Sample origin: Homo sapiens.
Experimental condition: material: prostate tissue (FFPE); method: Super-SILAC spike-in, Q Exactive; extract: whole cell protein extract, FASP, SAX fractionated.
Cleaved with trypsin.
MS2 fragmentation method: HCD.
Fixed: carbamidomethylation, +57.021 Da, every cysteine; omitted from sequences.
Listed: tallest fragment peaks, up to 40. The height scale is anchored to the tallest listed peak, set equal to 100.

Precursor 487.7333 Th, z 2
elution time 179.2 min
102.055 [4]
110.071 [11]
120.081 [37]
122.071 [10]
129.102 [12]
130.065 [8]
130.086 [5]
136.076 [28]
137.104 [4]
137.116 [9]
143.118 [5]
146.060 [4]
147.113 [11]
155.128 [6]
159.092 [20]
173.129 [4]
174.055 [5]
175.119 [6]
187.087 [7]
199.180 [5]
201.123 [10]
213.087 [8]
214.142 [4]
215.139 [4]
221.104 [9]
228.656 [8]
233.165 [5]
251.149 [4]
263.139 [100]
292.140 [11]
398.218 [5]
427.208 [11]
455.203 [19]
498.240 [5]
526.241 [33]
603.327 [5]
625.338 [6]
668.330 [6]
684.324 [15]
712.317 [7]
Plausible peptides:
#1 FN[Deamidated]SVQHNK	0.80
#2 FNSVQ[Deamidated]HNK	0.05
Taxon: Homo sapiens; Neutral mass: 973.452 Da
Annotation for the leading candidate: {"immonium H": 110.07, "immonium F": 120.08, "y1-H2O": 129.10, "y1-NH3": 130.09, "y1": 147.11, "y3": 398.22, "y5": 625.34}